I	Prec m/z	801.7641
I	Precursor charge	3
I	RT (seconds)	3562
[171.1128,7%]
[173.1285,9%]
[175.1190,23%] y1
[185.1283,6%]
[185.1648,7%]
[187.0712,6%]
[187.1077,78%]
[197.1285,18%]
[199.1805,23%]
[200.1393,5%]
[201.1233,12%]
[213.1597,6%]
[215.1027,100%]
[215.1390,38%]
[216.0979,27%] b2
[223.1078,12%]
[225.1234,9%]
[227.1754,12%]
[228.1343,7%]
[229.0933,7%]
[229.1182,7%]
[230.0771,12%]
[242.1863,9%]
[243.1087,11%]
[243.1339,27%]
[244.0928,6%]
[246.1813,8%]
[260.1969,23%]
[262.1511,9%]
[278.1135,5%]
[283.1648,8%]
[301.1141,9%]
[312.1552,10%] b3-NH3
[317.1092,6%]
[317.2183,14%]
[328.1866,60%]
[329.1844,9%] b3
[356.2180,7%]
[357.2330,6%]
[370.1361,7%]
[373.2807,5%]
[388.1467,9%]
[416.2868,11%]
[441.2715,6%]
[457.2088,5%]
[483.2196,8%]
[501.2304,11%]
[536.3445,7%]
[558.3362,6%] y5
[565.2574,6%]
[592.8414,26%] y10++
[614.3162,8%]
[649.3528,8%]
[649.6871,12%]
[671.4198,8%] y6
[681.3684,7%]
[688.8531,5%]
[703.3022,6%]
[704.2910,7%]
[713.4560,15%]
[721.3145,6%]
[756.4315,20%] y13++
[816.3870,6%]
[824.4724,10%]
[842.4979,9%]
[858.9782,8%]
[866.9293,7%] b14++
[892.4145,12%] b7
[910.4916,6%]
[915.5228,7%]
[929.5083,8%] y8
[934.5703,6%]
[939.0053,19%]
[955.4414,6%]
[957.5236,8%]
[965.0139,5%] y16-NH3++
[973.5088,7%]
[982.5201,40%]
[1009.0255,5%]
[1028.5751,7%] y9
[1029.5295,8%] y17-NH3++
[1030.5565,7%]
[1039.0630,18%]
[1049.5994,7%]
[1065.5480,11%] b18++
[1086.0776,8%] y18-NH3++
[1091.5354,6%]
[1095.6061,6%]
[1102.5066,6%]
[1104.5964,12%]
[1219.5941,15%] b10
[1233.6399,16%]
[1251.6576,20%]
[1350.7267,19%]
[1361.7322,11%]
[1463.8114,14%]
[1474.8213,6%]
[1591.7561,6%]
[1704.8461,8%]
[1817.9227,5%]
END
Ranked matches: {"SQLEYRDVLDRVEEIVANVR": "99%"}
Mods: none
Elemental formula: C103H171N31O35
Share of listed intensity explained: 17%
From protein: Histidinol dehydrogenase (hisD, A3DJF1)
Residues: 23-42
Taxon: Acetivibrio thermocellus

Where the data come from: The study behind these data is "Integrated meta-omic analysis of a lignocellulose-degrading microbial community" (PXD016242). Experimental condition: organism: SEM1b microbial consortium (Ruminiclostridium thermocellum, Coprothermobacter proteolyticus, Methanothermobacter thermautotrophicus and others); material: cells from culture; medium: spruce cellulose medium; time: 23 h. The digesting enzyme was trypsin. How were the spectra acquired? On Q Exactive, using HCD.